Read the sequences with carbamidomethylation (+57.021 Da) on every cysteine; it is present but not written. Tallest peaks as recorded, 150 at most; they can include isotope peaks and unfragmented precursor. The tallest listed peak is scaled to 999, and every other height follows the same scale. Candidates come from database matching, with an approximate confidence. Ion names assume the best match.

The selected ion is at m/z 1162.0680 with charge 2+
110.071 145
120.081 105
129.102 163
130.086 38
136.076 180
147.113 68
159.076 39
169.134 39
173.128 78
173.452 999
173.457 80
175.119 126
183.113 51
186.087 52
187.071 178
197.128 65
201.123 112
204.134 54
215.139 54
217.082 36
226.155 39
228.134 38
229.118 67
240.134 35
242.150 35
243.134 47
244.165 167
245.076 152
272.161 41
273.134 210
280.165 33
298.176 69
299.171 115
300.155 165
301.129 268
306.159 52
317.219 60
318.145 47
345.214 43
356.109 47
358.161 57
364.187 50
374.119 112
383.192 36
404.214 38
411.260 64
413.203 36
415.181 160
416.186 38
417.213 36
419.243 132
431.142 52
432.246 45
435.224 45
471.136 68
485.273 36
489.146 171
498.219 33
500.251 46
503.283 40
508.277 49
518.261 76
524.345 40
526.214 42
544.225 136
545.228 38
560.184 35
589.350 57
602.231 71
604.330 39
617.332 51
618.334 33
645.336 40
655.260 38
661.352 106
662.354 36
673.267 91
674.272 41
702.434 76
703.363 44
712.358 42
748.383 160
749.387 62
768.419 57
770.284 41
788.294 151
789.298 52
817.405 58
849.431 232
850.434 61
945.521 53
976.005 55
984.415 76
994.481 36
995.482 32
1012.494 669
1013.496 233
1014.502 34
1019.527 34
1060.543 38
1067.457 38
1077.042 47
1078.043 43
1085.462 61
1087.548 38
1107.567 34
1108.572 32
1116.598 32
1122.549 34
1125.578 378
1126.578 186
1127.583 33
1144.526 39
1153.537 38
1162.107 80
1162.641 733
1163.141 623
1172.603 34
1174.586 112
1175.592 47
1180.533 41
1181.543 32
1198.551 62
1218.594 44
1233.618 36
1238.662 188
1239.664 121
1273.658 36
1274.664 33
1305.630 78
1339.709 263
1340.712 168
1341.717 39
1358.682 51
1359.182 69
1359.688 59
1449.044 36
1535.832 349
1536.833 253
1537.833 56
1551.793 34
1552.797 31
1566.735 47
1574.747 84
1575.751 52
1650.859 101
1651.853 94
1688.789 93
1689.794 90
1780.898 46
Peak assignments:
129.102,y1-H2O
130.086,y1-NH3
136.076,Imm-Y
147.113,y1
159.076,a2
169.134,internal-PV-CO
173.128,internal-VT-CO
183.113,internal-VT-H2O
187.071,b2
197.128,internal-PV
201.123,internal-VT
215.139,internal-TL
217.082,internal-DE-CO
226.155,y2-H2O
229.118,internal-LD
244.165,y2
245.076,internal-DE
272.161,a3
280.165,internal-PVT-H2O
298.176,internal-PVT
300.155,b3
345.214,y3
356.109,internal-DEE-H2O
358.161,internal-LDE
374.119,internal-DEE
411.260,internal-PVTL
413.203,internal-DPVT
415.181,b4
416.186,b4 iso1
485.273,y5-H2O
489.146,internal-DEED
503.283,y5
524.345,internal-PVTLI
526.214,b5-H2O
544.225,b5
545.228,b5 iso1
604.330,y6
655.260,b6-H2O
661.352,y7
662.354,y7 iso1
673.267,b6
674.272,b6 iso1
748.383,y8
749.387,y8 iso1
768.419,y15 2+
770.284,b7-H2O
788.294,b7
789.298,b7 iso1
849.431,y9
850.434,y9 iso1
984.415,b9
994.481,y10-H2O
995.482,y10-H2O iso1
1012.494,y10
1013.496,y10 iso1
1014.502,y10 iso2
1067.457,b10-H2O
1085.462,b10
1107.567,y11-H2O
1108.572,y11-H2O iso1
1125.578,y11
1126.578,y11 iso1
1127.583,y11 iso2
1180.533,b11-H2O
1181.543,b11-H2O iso1
1198.551,b11
1238.662,y12
1239.664,y12 iso1
1339.709,y13
1340.712,y13 iso1
1341.717,y13 iso2
1535.832,y15
1536.833,y15 iso1
1537.833,y15 iso2
1650.859,y16
1651.853,y16 iso1
Best match: DALDEEDPVTLIYTSGTTGTPK
Certainty: confident
PTMs: none | Elemental formula: C100H159N23O40 | Theoretical neutral mass: 2322.1115 Da | Explained intensity: 53% | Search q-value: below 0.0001 | From protein: Long-chain-fatty-acid--CoA ligase (SMUL_2083, A0AA86DYK9) | Taxon: Sulfurospirillum multivorans | Order not fixed by the main ion series: D1-A2, P8-V9, T18-G19

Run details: The study's record names Sulfurospirillum multivorans and Sulfurospirillum cavolei NBRC 109482. Conditions of this sample: material: cells; extract: crude extract, short SDS gel cleanup. Protease for the digest: trypsin. Measured on Orbitrap Fusion (HCD).